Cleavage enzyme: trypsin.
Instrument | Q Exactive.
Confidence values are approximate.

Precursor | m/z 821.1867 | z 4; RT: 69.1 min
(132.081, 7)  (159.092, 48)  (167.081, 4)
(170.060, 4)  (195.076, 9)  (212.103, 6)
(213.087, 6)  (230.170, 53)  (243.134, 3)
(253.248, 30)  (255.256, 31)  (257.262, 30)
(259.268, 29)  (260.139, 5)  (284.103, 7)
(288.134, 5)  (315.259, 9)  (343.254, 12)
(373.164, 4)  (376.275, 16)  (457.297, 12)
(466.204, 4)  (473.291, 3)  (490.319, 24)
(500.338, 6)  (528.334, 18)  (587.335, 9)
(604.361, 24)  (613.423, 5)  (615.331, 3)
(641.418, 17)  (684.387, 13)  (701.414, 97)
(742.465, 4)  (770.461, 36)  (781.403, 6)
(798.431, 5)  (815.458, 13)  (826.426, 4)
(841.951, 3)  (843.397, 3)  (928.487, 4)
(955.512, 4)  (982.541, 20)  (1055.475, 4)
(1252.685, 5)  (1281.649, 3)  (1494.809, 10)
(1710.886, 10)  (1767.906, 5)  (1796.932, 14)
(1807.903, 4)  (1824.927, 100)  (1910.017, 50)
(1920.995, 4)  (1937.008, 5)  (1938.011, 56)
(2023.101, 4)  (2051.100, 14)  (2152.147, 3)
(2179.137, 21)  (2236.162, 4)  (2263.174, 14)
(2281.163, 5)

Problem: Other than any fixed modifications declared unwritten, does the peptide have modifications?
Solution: The answer is yes: a TMT 6/10/11-plex tag on the N-terminus and a TMT 6/10/11-plex tag on K25.

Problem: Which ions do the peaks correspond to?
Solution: 376.28 [y_1+ +K(tmt)], 490.32 [y_2+ +N], 604.36 [y_3+ +N], 701.41 [y_4+ +P], 815.46 [y_5+ +N], 343.25 [b_1+ +(tmt)-L], 457.30 [b_2+ +N], 528.33 [b_3+ +A], 641.42 [b_4+ +L], 770.46 [b_5+ +E], 982.54 [b_7+ +PD], 1252.69 [b_9+ +NR], 1494.81 [b_11+ +IE], 1710.89 [b_13+ +SE], 1767.91 [b_14+ +G], 1824.93 [b_15+ +G], 1938.01 [b_16+ +L], 2051.10 [b_17+ +I], 473.29 [y_2-NH3+], 587.34 [y_3-NH3+], 684.39 [y_4-NH3+], 798.43 [y_5-NH3+], 1807.90 [b_15-NH3+], 1921.00 [b_16-NH3+], 2263.17 [b_19-H2O+], 315.26 [a_1+], 500.34 [a_3+], 613.42 [a_4+], 742.47 [a_5+], 1796.93 [a_15+], 1910.02 [a_16+], 2023.10 [a_17+], 212.10 [internal-NP], 213.09 [internal-PD], 243.13 [internal-LE], 260.14 [internal-TW-CO], 288.13 [internal-TW], 159.09 [W immonium], 230.17 [intact tag]

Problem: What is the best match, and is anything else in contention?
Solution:
  (tmt)-LNALEPDNRIESEGGLIETWNPNNK(tmt) (0.99)

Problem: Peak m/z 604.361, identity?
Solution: m/z 604.361 = y_3+; the last 3 residues (NNK), charge 1+.

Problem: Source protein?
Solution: Legumin A2 (LEGA2, P15838, Pisum sativum), residues 37 to 61.